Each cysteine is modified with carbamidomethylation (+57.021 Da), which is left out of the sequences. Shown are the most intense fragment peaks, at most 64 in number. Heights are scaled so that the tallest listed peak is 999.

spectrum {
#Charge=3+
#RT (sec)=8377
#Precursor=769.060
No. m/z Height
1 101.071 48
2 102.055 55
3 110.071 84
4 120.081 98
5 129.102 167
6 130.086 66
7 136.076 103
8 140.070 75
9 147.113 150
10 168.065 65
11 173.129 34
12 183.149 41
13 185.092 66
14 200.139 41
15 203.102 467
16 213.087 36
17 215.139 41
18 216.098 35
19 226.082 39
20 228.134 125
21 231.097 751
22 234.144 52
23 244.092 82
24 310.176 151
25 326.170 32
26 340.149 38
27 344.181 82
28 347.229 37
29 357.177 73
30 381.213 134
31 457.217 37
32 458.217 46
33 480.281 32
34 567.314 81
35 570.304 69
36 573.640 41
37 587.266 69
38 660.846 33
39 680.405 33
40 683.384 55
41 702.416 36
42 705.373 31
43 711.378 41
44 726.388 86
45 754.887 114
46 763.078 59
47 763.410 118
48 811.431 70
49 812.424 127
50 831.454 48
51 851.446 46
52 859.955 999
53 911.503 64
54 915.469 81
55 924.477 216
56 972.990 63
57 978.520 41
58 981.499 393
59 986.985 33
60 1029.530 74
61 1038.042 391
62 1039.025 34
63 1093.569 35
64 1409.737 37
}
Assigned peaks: 859.96 = y15²⁺, 231.10 = b2, 203.10 = a2, 981.50 = y17²⁺, 1038.04 = y18²⁺, 924.48 = y16²⁺, 129.10 = y1-H2O, 310.18 = y2, 147.11 = y1, 381.21 = y3, 228.13 = internal-LN, 754.89 = y13²⁺, 136.08 = imm. Y, 344.18 = b3, 244.09 = internal-NE, 915.47 = y16-H2O²⁺, 567.31 = y5, 1029.53 = y18-NH3²⁺, 357.18 = internal-ELN, 811.43 = y14²⁺, 587.27 = b5, 130.09 = y1-NH3, 972.99 = y17-NH3²⁺, 102.06 = imm. E, 851.45 = y15-NH3²⁺, 711.38 = y12²⁺, 200.14 = internal-LN-CO, 226.08 = internal-NE-H2O, 213.09 = b2-H2O, 216.10 = internal-NE-CO, 326.17 = b3-H2O, 480.28 = y4
Peptide call: TELNEPLSNEDRNLLSVAYK (almost certain)
Mods: none
Formula: C99H161N27O36
Backbone bonds with an ion: 12 of 19
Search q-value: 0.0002
Species: Homo sapiens
Precursor neutral mass: 2304.158 Da
Peptide ends: one end was not made by the enzyme

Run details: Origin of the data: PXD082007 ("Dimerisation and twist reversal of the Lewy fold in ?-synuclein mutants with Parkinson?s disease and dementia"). The sample was prepared from Homo sapiens. Sarkosyl-insoluble pellets dissolved in hexafluoroisopropanol, dried, reduced/alkylated in urea, digested with Lys-C then trypsin, desalted on C18/Poros R3 stage tips; label-free LC-MS/MS on Q Exactive Plus Orbitrap. Recorded for this sample: material: brain; extract: sarkosyl-insoluble fraction; method: label-free LC-MS/MS, Q Exactive Plus. Digestion protease: trypsin. Dissociation method: HCD.